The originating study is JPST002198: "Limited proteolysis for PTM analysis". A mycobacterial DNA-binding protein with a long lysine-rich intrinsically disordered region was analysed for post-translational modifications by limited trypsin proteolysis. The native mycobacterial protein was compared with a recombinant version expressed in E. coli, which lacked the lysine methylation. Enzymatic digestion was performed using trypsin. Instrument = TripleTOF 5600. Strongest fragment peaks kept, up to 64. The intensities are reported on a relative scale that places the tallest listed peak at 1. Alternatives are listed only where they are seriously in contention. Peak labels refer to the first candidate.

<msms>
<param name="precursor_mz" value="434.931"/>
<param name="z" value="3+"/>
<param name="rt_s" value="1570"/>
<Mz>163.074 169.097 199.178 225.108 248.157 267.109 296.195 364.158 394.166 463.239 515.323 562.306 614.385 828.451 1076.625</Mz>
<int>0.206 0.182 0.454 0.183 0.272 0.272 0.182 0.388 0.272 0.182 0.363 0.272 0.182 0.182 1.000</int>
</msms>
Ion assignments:
m/z 248.157: y2 +TK
m/z 515.323: y5 +PAV
m/z 614.385: y6 +V
m/z 1076.625: y10
m/z 199.178: a2
m/z 169.097: internal PA
m/z 267.109: internal EH
m/z 296.195: internal VVP
Peptide: ILPEHVVPAVTK (0.90)
Theoretical neutral mass: 1301.7707 Da
Neutral mass: 1301.771 Da
Residues the ladder does not order: P3-V6, P8-V10, T11-K12